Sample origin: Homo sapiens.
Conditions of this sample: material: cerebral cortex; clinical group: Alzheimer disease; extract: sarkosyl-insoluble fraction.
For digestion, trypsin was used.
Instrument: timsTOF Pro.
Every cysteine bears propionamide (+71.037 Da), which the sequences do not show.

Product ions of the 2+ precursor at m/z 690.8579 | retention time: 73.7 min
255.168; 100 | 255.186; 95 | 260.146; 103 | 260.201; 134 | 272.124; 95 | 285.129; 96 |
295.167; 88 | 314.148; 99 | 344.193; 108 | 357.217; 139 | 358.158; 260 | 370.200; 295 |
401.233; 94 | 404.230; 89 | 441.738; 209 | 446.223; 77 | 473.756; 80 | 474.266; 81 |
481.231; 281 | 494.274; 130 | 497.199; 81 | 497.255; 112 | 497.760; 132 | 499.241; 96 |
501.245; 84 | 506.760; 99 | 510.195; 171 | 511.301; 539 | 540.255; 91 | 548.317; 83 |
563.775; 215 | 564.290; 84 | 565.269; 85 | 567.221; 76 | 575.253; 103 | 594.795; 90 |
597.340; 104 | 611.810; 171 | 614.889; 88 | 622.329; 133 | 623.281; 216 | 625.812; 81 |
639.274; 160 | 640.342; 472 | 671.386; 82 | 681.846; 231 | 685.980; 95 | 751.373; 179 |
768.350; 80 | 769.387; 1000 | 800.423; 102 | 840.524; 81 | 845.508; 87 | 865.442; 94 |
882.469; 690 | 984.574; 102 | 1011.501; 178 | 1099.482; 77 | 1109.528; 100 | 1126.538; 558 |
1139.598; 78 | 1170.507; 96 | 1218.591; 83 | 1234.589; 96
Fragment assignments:
260.20 → y2 +IK
511.30 → y4 +HN
640.34 → y5 +E
769.39 → y6 +E
882.47 → y7 +I
441.74 → y7++
1011.50 → y8 +E
1126.54 → y9 +D
563.78 → y9++
255.17 → b2 +[Formyl]-IL
370.20 → b3 +D
499.24 → b4 +E
1234.59 → b10
357.22 → y3-NH3
494.27 → y4-NH3
622.33 → y5-H2O
751.37 → y6-H2O
865.44 → y7-NH3
497.26 → y8-H2O++
1109.53 → y9-NH3
611.81 → y10-NH3++
481.23 → b4-H2O
681.85 → precursor-H2O++
358.16 → internal-LDE
510.20 → internal-EEHN
497.76 → y8-H2O++ M+1
Top hit: [Formyl]-ILDEIEEHNIK
Estimated confidence: probable, 85%
Other contenders: something else - outside chance, 15%
Modifications: formylation on the N-terminus
Elemental formula: C60H97N15O22
Bonds covered: 8 of 10
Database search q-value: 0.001